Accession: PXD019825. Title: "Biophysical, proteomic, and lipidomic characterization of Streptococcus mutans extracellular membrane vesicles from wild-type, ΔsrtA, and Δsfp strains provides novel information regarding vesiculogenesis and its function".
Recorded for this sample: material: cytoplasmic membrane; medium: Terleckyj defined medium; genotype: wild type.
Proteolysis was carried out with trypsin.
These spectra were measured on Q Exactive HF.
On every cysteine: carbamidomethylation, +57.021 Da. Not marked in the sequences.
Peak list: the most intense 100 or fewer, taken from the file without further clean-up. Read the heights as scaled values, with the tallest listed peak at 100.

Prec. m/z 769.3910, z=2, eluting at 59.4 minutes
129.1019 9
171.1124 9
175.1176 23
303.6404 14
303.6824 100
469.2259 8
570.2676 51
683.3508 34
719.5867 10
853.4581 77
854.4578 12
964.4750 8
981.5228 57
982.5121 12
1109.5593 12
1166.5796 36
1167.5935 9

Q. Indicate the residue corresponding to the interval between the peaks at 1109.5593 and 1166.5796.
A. Gap of 57.0203 observed, consistent with residue mass 57.0215 for glycine (G).

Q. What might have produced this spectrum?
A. LGSNGQQGLITYMR - 99%

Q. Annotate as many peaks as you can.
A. 171.11 [b2], 175.12 [y1], 469.23 [y3], 570.27 [y4], 683.35 [y5], 853.46 [y7], 854.46 [y7 M+1], 964.48 [y8-NH3], 981.52 [y8], 1109.56 [y9], 1166.58 [y10]

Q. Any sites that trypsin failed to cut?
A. No missed cleavages.

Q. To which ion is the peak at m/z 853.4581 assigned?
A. m/z 853.4581 is y7: the last 7 residues (GLITYMR), charge 1+.

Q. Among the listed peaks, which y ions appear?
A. y1, y3, y4, y5, y7, y8, y9 and y10.

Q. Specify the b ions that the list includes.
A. b2.